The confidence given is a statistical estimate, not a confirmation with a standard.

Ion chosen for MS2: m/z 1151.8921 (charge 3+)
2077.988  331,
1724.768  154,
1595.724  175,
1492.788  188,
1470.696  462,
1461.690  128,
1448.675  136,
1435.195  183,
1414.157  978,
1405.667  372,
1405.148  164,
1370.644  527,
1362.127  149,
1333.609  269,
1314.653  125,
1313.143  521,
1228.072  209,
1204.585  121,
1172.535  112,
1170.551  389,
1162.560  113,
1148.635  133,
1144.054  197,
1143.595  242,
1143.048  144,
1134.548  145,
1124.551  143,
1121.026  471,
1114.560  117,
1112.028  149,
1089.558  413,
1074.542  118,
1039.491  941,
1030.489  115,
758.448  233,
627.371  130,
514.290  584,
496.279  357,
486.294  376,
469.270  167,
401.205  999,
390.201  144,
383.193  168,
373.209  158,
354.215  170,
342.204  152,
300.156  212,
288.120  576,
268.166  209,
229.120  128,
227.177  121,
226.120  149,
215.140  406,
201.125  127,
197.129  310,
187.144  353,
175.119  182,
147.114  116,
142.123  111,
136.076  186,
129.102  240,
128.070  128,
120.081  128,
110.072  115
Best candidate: ITADLLSN[Deamidated]GIDVYPQKEFDEDSEDRLVNEK - secure
PTMs: deamidation on N8 | Formula: C149H233N37O57 | Precursor mass error: +2.1 ppm | Bonds covered: 17 of 29 | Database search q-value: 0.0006 | Source protein: Septin-9 (SEPTIN9, Q9UHD8) | Location: 461-490 | Organism: Homo sapiens
Interpreted peaks: {"120.081": "immonium F", "129.102": "y_1-H2O", "136.076": "immonium Y", "147.114": "y_1", "187.144": "a_2", "197.129": "b_2-H2O", "201.125": "int. LS", "215.140": "b_2", "226.120": "int. PQ", "227.177": "int. LL", "229.120": "int. DL", "268.166": "b_3-H2O", "288.120": "int. TAD", "300.156": "int. ADL", "342.204": "int. DLL", "354.215": "int. PQK", "373.209": "a_4", "383.193": "b_4-H2O", "390.201": "y_3", "401.205": "b_4", "486.294": "a_5", "496.279": "b_5-H2O", "514.290": "b_5", "627.371": "b_6", "758.448": "y_6", "1030.489": "y_17-H2O(2+)", "1039.491": "y_17(2+)", "1089.558": "y_9", "1112.028": "y_18-H2O(2+)", "1114.560": "b_11", "1121.026": "y_18(2+)", "1170.551": "y_19(2+)", "1204.585": "y_10", "1228.072": "y_20(2+)", "1362.127": "y_23-NH3(2+)", "1370.644": "y_23(2+)", "1405.148": "y_24-H2O(2+)", "1414.157": "y_24(2+)", "1448.675": "y_12", "1461.690": "y_25-H2O(2+)", "1470.696": "y_25(2+)", "1595.724": "y_13", "1724.768": "y_14", "2077.988": "y_17"}

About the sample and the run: The sample was taken from Homo sapiens. Cells grown 72 h, crosslinked with DTBP, lysed in RIPA, cell bodies washed off, adhesion complexes scraped, acetone-precipitated, in-gel trypsin digested; nanoLC-MS/MS (UltiMate 3000, Q Exactive HF, 60 min gradient), Mascot/Scaffold spectral counting. Sample conditions: material: integrin adhesion complexes from keratinocytes; time: 72 h culture; extract: DTBP-crosslinked integrin adhesion complex isolation, in-gel trypsin digestion. The protease here was trypsin. What were the spectra measured on? Q Exactive HF.